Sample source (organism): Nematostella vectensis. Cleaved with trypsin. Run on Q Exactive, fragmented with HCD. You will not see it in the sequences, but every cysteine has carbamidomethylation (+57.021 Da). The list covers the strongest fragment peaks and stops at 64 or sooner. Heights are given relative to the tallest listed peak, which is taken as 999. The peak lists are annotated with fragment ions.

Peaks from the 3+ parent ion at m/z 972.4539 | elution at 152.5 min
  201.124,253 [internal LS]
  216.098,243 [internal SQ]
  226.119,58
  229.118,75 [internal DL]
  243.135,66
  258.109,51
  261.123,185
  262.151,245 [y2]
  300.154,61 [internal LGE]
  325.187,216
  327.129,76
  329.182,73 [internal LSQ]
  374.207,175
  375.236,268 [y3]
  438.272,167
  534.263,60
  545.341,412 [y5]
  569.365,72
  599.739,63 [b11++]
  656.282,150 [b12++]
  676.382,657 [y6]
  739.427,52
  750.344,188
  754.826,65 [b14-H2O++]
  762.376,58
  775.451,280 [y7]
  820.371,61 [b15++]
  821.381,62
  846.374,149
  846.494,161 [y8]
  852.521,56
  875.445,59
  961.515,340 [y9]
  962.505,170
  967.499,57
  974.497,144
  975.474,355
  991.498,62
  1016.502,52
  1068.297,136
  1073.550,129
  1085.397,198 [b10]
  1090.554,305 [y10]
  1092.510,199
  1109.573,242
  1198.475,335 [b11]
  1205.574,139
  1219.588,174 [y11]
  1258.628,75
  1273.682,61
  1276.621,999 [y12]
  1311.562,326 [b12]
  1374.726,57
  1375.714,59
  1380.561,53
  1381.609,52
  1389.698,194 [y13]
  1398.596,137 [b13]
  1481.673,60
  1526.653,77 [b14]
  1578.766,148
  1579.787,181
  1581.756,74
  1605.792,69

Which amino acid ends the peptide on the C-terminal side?
Residue: arginine (R).

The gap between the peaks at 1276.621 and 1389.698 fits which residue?
Measured gap 113.077 versus residue mass 113.084: a match to leucine or isoleucine (L/I).

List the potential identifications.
{"DDNAGSHLCDLLSQLGEEDAVMGLLSR": 0.99}

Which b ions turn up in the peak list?
b10, b11, b12, b13, b14 and b15.